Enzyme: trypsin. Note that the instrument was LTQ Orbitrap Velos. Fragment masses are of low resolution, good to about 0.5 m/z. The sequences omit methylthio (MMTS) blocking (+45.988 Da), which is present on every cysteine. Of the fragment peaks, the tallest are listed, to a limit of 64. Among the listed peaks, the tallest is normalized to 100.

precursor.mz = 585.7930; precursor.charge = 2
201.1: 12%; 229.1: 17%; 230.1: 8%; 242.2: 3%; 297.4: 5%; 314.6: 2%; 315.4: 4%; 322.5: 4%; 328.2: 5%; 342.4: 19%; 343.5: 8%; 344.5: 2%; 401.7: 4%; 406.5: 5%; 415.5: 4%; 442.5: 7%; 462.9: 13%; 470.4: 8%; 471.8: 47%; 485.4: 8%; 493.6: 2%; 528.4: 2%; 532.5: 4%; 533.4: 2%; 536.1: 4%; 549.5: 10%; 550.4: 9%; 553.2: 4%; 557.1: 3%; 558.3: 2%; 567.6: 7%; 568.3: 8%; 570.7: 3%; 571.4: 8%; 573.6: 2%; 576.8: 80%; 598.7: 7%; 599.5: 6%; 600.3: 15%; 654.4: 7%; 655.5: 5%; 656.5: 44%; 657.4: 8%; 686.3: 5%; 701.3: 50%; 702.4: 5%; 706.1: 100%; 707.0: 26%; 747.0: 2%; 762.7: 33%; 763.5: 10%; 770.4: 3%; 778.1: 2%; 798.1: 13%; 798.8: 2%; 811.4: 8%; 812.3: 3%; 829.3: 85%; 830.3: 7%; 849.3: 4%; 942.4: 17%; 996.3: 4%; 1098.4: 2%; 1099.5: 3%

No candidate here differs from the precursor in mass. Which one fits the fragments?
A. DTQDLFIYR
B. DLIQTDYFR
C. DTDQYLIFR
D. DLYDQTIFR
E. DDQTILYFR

DLIQTDYFR (B). Totals of matched b and y ions: 4 for A, 16 for B, 4 for C, 8 for D and 11 for E.

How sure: 99%
Peak labels: y3+ (485.4); y4+ (600.3); y5+ (701.3); y6+ (829.3); y7+ (942.4); y7++ (471.8); y8++ (528.4); b2+ (229.1); b4+ (470.4); b5+ (571.4); b6+ (686.3); b7+ (849.3); b8+ (996.3); y6-H2O+ (811.4); y7-H2O++ (462.9); b5-H2O+ (553.2); a2+ (201.1); b3+ or y5-H2O++ (342.4); precursor-H2O++ (576.8); y5+ iso1 (702.4); y6+ iso1 (830.3)